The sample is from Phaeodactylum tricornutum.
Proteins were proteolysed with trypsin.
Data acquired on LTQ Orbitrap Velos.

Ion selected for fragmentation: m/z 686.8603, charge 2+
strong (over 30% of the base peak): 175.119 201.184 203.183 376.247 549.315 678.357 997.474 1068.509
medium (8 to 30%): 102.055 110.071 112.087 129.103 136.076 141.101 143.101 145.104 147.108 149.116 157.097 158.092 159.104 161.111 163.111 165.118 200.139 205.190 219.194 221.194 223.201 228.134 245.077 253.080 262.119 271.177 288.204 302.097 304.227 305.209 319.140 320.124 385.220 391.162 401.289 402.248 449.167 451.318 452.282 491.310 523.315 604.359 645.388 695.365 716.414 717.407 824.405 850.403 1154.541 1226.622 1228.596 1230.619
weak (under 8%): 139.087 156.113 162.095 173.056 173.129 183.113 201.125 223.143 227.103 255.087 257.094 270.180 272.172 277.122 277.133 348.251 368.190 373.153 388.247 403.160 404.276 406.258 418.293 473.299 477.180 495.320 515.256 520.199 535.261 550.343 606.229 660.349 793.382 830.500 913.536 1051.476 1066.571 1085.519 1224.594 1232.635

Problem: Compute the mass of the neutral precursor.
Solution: Neutral mass = 2 × (m/z − 1.00728) = 1371.706 Da.

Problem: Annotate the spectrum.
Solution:
175.119  y1
288.204  y2
402.248  y3
549.315  y4
678.357  y5
793.382  y6
850.403  y7
997.474  y8
376.247  b1
523.315  b2
695.365  b4
824.405  b5
1085.519  b7
158.092  y1-NH3
271.177  y2-NH3
385.220  y3-NH3
660.349  y5-H2O
348.251  a1
495.320  a2
302.097  internal GDE
320.124  internal FGD
373.153  internal EFN-H2O
391.162  internal EFN
449.167  internal FGDE
102.055  imm. E
112.087  imm. R-NH3

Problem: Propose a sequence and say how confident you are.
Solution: [+304.2054]-AFGDEFNLR
Assignment confidence: very high, 99%

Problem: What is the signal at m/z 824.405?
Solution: Identity of m/z 824.405: b5 - the first 5 residues (AFGDE), charge 1+.

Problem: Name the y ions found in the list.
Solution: y1, y2, y3, y4, y5, y6, y7 and y8.

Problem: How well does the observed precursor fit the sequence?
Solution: The calculated m/z equals 686.8618; accordingly, the error equals -2.1 ppm.

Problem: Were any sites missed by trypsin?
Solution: Missed cleavages: none.